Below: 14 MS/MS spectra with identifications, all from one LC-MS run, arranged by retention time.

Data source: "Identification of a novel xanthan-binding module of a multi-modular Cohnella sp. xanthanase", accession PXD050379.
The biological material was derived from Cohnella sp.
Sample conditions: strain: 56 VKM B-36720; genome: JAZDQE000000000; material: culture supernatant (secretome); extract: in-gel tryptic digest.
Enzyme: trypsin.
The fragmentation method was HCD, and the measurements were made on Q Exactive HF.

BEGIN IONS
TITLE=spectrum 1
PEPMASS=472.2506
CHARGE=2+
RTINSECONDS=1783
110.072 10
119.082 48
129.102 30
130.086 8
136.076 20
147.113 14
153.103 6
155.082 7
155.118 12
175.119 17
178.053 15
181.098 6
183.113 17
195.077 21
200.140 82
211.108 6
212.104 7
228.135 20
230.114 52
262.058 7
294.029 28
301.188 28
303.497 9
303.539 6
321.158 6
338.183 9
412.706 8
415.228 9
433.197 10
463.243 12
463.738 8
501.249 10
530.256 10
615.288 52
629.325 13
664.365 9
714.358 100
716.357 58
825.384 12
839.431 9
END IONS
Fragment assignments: 129.102 is y1-H2O | 130.086 is y1-NH3 | 147.113 is y1 | 200.140 is a2 | 211.108 is b2-NH3 | 228.135 is b2 | 301.188 is y3 | 415.228 is y4 | 463.243 is parent-H2O(2+) | 530.256 is y5 | 629.325 is y6 | 716.357 is y7
Top hit: NLSVDNPGK
Match confidence: 0.90
Not ruled out: -

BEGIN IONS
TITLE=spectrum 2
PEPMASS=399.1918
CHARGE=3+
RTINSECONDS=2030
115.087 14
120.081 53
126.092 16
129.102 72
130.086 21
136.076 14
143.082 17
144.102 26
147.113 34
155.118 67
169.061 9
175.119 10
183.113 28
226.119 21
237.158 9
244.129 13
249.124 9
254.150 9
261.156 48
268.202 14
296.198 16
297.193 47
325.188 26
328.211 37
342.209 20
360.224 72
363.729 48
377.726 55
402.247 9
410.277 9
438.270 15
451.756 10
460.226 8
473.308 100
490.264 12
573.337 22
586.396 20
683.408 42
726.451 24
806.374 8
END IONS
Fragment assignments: 120.081 is immonium F | 129.102 is y1-H2O | 130.086 is y1-NH3 | 147.113 is y1 | 249.124 is a2 | 460.226 is y8(2+) | 806.374 is y7
Top hit: FELDDGTDRK
Match confidence: 0.90
Not ruled out: -

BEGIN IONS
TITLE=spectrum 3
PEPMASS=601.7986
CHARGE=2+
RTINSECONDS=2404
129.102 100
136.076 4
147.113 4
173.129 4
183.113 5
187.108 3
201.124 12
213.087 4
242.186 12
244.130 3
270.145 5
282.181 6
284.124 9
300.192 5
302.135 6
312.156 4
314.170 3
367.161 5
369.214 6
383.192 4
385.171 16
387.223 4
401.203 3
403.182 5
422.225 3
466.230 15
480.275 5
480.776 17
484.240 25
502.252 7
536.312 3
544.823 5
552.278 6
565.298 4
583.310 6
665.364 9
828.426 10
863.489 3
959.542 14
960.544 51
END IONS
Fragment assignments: 136.076 is immonium Y | 552.278 is y4 | 665.364 is y5 | 828.426 is y6
Top hit: MDKYIFTER
Match confidence: 0.90
Not ruled out: -

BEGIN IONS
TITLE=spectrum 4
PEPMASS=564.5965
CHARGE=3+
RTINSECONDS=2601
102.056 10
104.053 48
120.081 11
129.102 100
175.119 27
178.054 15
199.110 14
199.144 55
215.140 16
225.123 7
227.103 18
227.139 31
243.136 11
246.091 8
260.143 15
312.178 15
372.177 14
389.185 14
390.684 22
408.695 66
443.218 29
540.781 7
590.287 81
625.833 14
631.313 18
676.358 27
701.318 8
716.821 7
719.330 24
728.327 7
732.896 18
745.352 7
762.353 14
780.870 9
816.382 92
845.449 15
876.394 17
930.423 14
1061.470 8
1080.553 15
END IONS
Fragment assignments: 102.056 is immonium E | 104.053 is immonium M | 120.081 is immonium F | 175.119 is y1 | 199.110 is int PE-CO | 215.140 is int EL-CO | 225.123 is int EL-H2O | 227.103 is int PE | 243.136 is int EL | 246.091 is int MN | 260.143 is b2 | 312.178 is y2 | 372.177 is int ELE | 389.185 is b3 | 408.695 is y6(2+) | 443.218 is y3 | 590.287 is y4 | 631.313 is b5 | 701.318 is y5-H2O | 716.821 is y11(2+) | 719.330 is y5 | 762.353 is b6 | 780.870 is y12(2+) | 816.382 is y6 | 876.394 is b7 | 930.423 is y7 | 1061.470 is y8
Top hit: MKELEMNPEFMHR
Match confidence: 0.99
Not ruled out: -

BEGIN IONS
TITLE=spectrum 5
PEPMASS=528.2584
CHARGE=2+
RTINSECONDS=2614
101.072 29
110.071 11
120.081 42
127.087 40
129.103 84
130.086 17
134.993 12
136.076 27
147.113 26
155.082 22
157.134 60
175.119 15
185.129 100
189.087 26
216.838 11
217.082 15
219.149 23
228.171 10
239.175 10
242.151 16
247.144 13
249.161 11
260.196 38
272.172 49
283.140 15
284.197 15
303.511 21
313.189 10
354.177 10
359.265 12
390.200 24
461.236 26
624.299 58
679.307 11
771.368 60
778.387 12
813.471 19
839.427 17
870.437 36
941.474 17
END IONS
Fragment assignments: 120.081 is immonium F | 129.103 is y1-H2O | 130.086 is y1-NH3 | 147.113 is y1 | 189.087 is a2 | 217.082 is b2 | 228.171 is y2-H2O | 359.265 is y3 | 839.427 is y7
Top hit: SEAFM(+15.99)DIVK
Match confidence: 0.90
Not ruled out: -

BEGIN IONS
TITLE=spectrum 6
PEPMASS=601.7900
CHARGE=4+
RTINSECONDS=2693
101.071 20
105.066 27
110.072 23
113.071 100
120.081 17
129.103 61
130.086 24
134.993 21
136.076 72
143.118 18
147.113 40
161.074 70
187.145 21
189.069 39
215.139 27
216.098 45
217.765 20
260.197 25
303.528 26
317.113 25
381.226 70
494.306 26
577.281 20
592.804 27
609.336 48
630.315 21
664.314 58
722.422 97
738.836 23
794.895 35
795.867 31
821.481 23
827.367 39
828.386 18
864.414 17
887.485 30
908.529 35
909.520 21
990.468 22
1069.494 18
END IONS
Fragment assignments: 101.071 is immonium Q | 110.072 is immonium H | 129.103 is y1-H2O | 130.086 is y1-NH3 | 136.076 is immonium Y | 147.113 is y1 | 161.074 is a2 | 187.145 is int TI-CO | 189.069 is b2 | 215.139 is int TI | 216.098 is int TN | 381.226 is y3 | 494.306 is y4 | 609.336 is y5 | 722.422 is y6 | 821.481 is y7 | 908.529 is y8
Top hit: GMM(+15.99)TTIHSYTNDQSVLDLPHK
Match confidence: 0.85
Not ruled out: -

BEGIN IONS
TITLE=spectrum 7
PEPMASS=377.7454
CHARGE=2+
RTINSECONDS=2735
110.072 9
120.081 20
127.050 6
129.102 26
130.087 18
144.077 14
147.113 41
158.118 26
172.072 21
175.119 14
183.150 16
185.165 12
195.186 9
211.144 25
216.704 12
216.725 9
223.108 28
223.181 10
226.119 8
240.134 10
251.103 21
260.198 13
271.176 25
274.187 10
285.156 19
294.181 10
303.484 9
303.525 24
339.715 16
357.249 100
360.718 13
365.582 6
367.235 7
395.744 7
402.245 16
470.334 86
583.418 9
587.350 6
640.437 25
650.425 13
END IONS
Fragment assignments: 129.102 is y1-H2O | 130.087 is y1-NH3 | 144.077 is a2 | 147.113 is y1 | 172.072 is b2 | 183.150 is int LP-CO | 211.144 is int LP | 260.198 is y2 | 285.156 is b3 | 357.249 is y3 | 470.334 is y4 | 583.418 is y5 | 640.437 is y6
Top hit: NGILPIK
Match confidence: 0.99
Not ruled out: -

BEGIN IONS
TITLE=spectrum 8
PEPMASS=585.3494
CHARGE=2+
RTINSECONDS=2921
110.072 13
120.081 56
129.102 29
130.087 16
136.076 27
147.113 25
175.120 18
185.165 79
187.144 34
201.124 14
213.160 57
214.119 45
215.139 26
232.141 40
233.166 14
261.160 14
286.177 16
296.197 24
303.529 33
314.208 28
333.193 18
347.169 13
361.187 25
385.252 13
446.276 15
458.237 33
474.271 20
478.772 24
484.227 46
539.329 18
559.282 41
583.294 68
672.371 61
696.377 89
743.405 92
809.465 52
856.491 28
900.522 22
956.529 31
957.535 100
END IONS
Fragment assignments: 175.120 is y1 | 185.165 is a2 | 187.144 is int TL-CO | 201.124 is int VT | 213.160 is b2 | 215.139 is int TL | 286.177 is int TLA | 296.197 is b3-H2O | 314.208 is b3 | 361.187 is y3 | 458.237 is y4 | 559.282 is y5 | 672.371 is y6 | 743.405 is y7 | 856.491 is y8 | 957.535 is y9
Top hit: IVTLALTPGER
Match confidence: 0.99
Not ruled out: -
Probably mixed in: GGVFLLVHDGR, charge 2, m/z 585.33; its peaks: 214.119 is b3 | 232.141 is y2 | 347.169 is y3 | 474.271 is b5 | 484.227 is y4 | 583.294 is y5 | 696.377 is y6 | 809.465 is y7 | 956.529 is y8

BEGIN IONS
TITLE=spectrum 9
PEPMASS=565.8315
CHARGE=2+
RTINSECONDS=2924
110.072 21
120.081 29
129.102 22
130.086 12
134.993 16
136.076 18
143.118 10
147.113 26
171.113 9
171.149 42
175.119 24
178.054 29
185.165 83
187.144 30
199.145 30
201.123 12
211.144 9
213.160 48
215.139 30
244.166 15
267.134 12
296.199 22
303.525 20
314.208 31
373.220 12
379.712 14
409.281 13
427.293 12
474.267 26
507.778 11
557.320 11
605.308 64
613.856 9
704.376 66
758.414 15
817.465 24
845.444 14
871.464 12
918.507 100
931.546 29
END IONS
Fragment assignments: 175.119 is y1 | 185.165 is a2 | 187.144 is int TL-CO | 201.123 is int VT | 213.160 is b2 | 215.139 is int TL | 296.199 is b3-H2O | 314.208 is b3 | 373.220 is y3 | 409.281 is b4-H2O | 427.293 is b4 | 474.267 is y4 | 557.320 is parent-NH3(2+) | 605.308 is y5 | 704.376 is y6 | 817.465 is y7 | 918.507 is y8
Top hit: IVTLVMTPTR
Match confidence: 0.90
Not ruled out: -

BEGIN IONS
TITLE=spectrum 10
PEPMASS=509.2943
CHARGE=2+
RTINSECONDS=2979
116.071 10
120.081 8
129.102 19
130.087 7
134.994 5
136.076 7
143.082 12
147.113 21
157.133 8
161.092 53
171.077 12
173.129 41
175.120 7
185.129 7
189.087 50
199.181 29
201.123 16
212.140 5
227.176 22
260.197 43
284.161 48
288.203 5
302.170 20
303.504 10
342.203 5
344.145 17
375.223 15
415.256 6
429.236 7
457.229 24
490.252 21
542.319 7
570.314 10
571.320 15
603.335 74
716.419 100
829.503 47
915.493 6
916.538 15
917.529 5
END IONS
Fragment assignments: 129.102 is y1-H2O | 130.087 is y1-NH3 | 147.113 is y1 | 161.092 is a2 | 171.077 is b2-H2O | 173.129 is int SI-CO | 189.087 is b2 | 199.181 is int II-CO | 201.123 is int SI | 227.176 is int II | 260.197 is y2 | 284.161 is b3-H2O | 302.170 is b3 | 342.203 is int ILD | 344.145 is int LDD | 375.223 is y3 | 415.256 is b4 | 457.229 is int ILDD | 490.252 is y4 | 603.335 is y5 | 716.419 is y6 | 829.503 is y7 | 916.538 is y8
Top hit: TSIILDDIK
Match confidence: 0.99
Not ruled out: -

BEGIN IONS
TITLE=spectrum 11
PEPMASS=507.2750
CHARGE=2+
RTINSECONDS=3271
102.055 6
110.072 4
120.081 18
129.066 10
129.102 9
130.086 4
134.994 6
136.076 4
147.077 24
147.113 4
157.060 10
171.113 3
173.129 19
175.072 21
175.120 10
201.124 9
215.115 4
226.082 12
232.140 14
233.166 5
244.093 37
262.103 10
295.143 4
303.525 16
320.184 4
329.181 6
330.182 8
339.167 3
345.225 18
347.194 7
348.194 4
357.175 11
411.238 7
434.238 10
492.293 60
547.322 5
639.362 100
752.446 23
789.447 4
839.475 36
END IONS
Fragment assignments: 120.081 is immonium F | 147.077 is a2 | 157.060 is b2-H2O | 171.113 is int IG | 173.129 is int SL-CO | 175.072 is b2 | 175.120 is y1 | 201.124 is int SL | 215.115 is y2-NH3 | 232.140 is y2 | 244.093 is b3-H2O | 262.103 is b3 | 295.143 is int FF | 320.184 is y5(2+) | 330.182 is int SLF-H2O | 345.225 is y3 | 348.194 is int SLF | 357.175 is b4-H2O | 411.238 is y7-H2O(2+) | 492.293 is y4 | 639.362 is y5 | 752.446 is y6 | 839.475 is y7
Top hit: SSSLFFIGR
Match confidence: 0.99
Not ruled out: -

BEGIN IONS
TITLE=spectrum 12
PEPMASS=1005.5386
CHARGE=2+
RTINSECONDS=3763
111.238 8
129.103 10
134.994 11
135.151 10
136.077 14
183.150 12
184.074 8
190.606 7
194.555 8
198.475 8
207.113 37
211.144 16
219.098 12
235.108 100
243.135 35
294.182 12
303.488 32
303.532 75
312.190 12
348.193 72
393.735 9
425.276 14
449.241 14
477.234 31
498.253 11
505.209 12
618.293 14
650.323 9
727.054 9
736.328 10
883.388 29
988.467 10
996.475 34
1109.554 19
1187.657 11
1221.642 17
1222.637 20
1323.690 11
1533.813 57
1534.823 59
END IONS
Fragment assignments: 136.077 is immonium Y | 183.150 is int PI-CO | 207.113 is a2 | 211.144 is int PI | 219.098 is y2 | 235.108 is b2 | 243.135 is int LE | 294.182 is int PIT-H2O | 312.190 is int PIT | 348.193 is b3 | 425.276 is int PITL | 449.241 is a4 | 477.234 is b4 | 883.388 is y9 | 996.475 is y10 | 1109.554 is y11 | 1222.637 is y12 | 1323.690 is y13 | 1533.813 is y15 | 1534.823 is y15 M+1
Top hit: AYLEPITLIIGQHDVGAAE
Match confidence: 0.90
Not ruled out: -

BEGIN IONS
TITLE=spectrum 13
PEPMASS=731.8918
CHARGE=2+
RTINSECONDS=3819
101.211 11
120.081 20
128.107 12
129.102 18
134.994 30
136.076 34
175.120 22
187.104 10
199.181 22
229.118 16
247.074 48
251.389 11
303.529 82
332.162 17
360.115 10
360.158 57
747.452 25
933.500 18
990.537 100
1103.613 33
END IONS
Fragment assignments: 120.081 is immonium F | 175.120 is y1 | 229.118 is int DI | 247.074 is b2 | 332.162 is a3 | 360.158 is b3 | 747.452 is y6 | 933.500 is y8 | 990.537 is y9 | 1103.613 is y10
Top hit: MDIIGADFLNVVR
Match confidence: 0.99
Not ruled out: -

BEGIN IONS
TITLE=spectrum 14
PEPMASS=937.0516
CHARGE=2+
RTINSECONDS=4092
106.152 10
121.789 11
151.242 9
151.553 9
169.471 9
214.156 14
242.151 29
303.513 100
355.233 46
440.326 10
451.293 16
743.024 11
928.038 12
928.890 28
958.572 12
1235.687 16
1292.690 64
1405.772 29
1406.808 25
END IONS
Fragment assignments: 214.156 is a2 | 242.151 is b2 | 355.233 is b3 | 451.293 is b4-NH3 | 928.038 is parent-H2O(2+) | 958.572 is y10 | 1235.687 is y13 | 1292.690 is y14 | 1405.772 is y15
Top hit: QILILGGGYGGLLSALTAR
Match confidence: 0.90
Not ruled out: -